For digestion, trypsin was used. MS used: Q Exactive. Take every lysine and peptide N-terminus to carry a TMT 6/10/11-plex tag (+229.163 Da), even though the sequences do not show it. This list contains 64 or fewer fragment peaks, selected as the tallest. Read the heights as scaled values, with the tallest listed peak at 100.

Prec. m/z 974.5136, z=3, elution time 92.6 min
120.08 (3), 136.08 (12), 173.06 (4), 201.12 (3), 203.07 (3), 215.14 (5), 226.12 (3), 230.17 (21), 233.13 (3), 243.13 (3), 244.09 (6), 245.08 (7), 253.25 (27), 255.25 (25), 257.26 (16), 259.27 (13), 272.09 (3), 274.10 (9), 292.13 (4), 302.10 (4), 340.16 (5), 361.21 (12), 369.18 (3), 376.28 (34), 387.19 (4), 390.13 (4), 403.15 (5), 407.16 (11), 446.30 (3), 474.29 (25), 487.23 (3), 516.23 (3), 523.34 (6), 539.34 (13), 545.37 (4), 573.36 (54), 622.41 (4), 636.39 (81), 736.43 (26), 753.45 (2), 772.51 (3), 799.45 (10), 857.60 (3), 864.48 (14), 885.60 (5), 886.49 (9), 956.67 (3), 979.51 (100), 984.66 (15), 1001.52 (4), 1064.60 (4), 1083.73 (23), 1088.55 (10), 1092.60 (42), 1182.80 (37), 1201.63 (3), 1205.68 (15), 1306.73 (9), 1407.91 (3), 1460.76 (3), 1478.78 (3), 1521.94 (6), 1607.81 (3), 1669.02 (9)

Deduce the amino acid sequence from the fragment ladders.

Precursor m/z 974.5136 at 3+ works out to 2920.519 Da neutral mass.

y series read C-terminus first; origin at water plus a proton (19.018):
y1 376.28: +357.26 = K(+229.16)
y2 539.34: +163.06 = Y
y3 636.39: +97.05 = P
y4 799.45: +163.06 = Y
y5 886.49: +87.04 = S
y6 1001.52: +115.03 = D
y7 1088.55: +87.03 = S
y8 1201.63: +113.08 = L/I
From the final y ion to the whole peptide (MH+): 1719.90 = an unread stretch

b series | from N-terminus | start H+ (1.007):
b1 361.21: +360.20 = M with the terminal +229.16
b2 474.29: +113.08 = L/I
b3 573.36: +99.07 = V
b4 736.43: +163.07 = Y
b5 864.48: +128.05 = Q
b6 979.51: +115.03 = D
b7 1092.60: +113.09 = L/I
b8 1205.68: +113.08 = L/I
b9 1306.73: +101.05 = T
b11 1478.78: +172.05 = a gap that may be D + G (this step gives no order)
b12 1607.81: +129.03 = E

From b 1607.81, y 1201.63 and the neutral mass: 113.09 = L/I

That gives MLVYQDLLT{172.05}ELLSDSYPYK; these steps do not settle the rest. Leu and Ile weigh the same, so both are written L.

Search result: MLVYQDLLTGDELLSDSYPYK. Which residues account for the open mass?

172.05 Da is GD, whose residues add up to 172.048.
The peptide's calculated mass is 2920.519 Da.

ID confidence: very strong
Assignments: immonium Y (136.08), int(GD) (173.06), int(LS) (201.12), int(SD) (203.07), int(LT) (215.14), tag ion (230.17), int(EL) (243.13), int(QD) (244.09), int(DE) (245.08), int(TGD) (274.10), int(YQ) (292.13), int(GDE) (302.10), b1 (361.21), y1 (376.28), int(LTGD) (387.19), int(TGDE) (403.15), int(YQD) (407.16), a2 (446.30), b2 (474.29), y2 (539.34), a3 (545.37), b3 (573.36), y3 (636.39), b4 (736.43), y4 (799.45), b5 (864.48), y5 (886.49), b6 (979.51), y6 (1001.52), a7 (1064.60), y7 (1088.55), b7 (1092.60), y8 (1201.63), b8 (1205.68), b9 (1306.73), b11-H2O (1460.76), b11 (1478.78), b12 (1607.81)